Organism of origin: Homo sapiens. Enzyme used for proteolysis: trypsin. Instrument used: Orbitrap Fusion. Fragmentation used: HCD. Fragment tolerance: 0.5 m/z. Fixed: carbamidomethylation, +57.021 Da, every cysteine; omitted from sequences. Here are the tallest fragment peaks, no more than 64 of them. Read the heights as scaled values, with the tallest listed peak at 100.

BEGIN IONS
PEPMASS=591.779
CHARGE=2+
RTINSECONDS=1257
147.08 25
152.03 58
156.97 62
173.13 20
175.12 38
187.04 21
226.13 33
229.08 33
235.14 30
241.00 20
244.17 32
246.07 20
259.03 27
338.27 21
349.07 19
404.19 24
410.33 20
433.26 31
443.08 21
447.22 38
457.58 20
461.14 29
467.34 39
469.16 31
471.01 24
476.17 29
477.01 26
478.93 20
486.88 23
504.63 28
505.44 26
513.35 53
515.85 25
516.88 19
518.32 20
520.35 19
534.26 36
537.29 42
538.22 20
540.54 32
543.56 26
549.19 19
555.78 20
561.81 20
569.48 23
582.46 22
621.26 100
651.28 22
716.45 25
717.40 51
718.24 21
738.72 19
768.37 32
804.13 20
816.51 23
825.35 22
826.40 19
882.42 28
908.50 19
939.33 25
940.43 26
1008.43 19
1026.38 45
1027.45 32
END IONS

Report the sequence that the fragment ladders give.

The neutral mass calculated from the precursor m/z 591.779 and charge 2+ is 1181.543 Da.

y series, C-terminal residue first, counted from water plus a proton (19.018):
y1 175.12: +156.10 = R
y(n) 447.22: +272.10 = a stretch of undetermined residues
y(n) 534.26: +87.04 = S
y(n) 621.26: +87.00 = S
y(n) 768.37: +147.11 = F
y(n) 825.35: +56.98 = G
y(n) 882.42: +57.07 = G
y(n) 939.33: +56.91 = G
y(n) 1026.38: +87.05 = S
MH+ - last y ion: 156.17 = possibly R, or G + V

The b series goes from the N-terminus, and its starting value is a proton (1.007):
b(n) 156.97: +155.96 = possibly R, or G + V
b(n) 244.17: +87.20 = S
b(n) 1008.43: +764.26 = a stretch of undetermined residues
Whole peptide (MH+, less water) minus the last b ion: 156.11 = R

These singly charged ions give only part of the sequence: {155.96}SGGGFSS{272.10}R.

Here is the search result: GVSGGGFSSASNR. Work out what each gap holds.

- GV: calculated 156.090, observed 155.96
- ASN: calculated 272.112, observed 272.10
Peptide mass: 1181.543 Da (calculated).

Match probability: 99%
Annotated peaks: {"b(2)": 156.97, "y(1)": 175.12, "b(3)-H2O": 226.13, "b(3)": 244.17, "y(4)": 447.22, "y(5)": 534.26, "y(6)": 621.26, "y(7)": 768.37, "y(8)": 825.35, "y(9)": 882.42, "y(10)": 939.33, "b(12)": 1008.43, "y(11)": 1026.38, "y(11) 13C": 1027.45}